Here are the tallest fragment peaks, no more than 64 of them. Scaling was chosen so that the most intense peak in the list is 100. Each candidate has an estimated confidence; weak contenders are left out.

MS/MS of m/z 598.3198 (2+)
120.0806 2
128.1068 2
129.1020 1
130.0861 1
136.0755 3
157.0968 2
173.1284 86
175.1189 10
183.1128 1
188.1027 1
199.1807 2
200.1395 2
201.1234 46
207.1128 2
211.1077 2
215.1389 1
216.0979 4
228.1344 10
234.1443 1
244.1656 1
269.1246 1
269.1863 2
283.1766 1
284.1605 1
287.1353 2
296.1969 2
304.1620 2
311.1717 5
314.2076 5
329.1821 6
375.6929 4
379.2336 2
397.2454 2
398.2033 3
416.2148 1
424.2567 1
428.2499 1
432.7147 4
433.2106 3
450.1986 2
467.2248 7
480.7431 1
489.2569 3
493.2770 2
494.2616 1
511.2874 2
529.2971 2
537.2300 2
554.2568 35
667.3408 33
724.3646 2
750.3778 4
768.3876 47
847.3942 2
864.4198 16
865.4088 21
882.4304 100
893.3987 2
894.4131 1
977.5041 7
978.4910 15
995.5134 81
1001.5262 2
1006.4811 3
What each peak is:
175.12 y1
304.16 y2
467.22 y3
554.26 y4
667.34 y5
768.39 y6
882.43 y7
995.51 y8
201.12 b2
314.21 b3
428.25 b4
529.30 b5
287.14 y2-17
450.20 y3-17
537.23 y4-17
750.38 y6-18
375.69 y6-18(2+)
864.42 y7-18
865.41 y7-17
432.71 y7-18(2+)
433.21 y7-17(2+)
977.50 y8-18
978.49 y8-17
489.26 y8-18(2+)
183.11 b2-18
296.20 b3-18
511.29 b5-18
173.13 a2
188.10 internal NT-28
200.14 internal IN-28
215.14 internal TL
216.10 internal NT
228.13 internal IN
311.17 internal INT-18
329.18 internal INT
416.21 internal NTLS
136.08 immonium Y
Top candidate: SIINTLSYER
How sure: secure, 99%
Calculated monoisotopic mass: 1194.6245 Da
Precursor mass error: +0.5 ppm
Share of listed intensity explained: 93%
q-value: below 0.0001
Protein match: Uncharacterized protein (Fjoh_2067, A5FI73)
Location: 830-839

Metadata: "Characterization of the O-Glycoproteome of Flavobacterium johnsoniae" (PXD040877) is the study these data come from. Derived from Flavobacterium johnsoniae UW101. The sample: strain: UW101; extract: SDS-PAGE gel bands, trypsin digest. Digestion enzyme: trypsin. Acquired on Orbitrap Fusion Lumos.